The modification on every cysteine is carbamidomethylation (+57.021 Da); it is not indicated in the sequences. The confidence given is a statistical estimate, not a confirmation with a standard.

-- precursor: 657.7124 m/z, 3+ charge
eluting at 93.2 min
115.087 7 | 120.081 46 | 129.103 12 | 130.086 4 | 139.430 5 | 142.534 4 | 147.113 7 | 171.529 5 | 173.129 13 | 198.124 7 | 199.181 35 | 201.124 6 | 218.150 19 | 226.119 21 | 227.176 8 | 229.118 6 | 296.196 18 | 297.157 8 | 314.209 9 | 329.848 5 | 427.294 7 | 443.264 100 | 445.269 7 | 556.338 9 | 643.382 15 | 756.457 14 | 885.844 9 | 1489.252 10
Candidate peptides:
1. LLSLINDFADLLSLPQAK: 99%
Modified residues: none
Formula: C91H151N21O27
Theoretical neutral mass: 1970.1088 Da
Error: +3.3 ppm
Bond coverage: 9 of 17
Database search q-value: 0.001
Protein match: Bacteriohemerythrin (FUT82_15300, A0A0B7GXH7)
Residues: 27-44
Residues the ladder does not order: I5-L11, P15-Q16
Peak annotations: 120.081 imm. F; 129.103 y1-H2O; 130.086 y1-NH3; 147.113 y1; 198.124 int(PQ-CO); 199.181 a2; 201.124 y2-NH3; 218.150 y2; 226.119 int(PQ); 227.176 b2; 229.118 int(DL); 296.196 b3-H2O; 297.157 int(PQA); 314.209 b3; 427.294 b4; 443.264 y4; 556.338 y5; 643.382 y6; 756.457 y7

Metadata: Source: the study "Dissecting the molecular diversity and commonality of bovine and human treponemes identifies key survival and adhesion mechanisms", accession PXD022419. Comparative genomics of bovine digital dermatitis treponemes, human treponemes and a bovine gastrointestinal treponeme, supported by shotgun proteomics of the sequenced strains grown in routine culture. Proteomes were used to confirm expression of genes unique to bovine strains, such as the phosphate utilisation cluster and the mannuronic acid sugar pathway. Recorded for this sample: material: cell pellet. The protease used was trypsin. Instrument used: Q Exactive.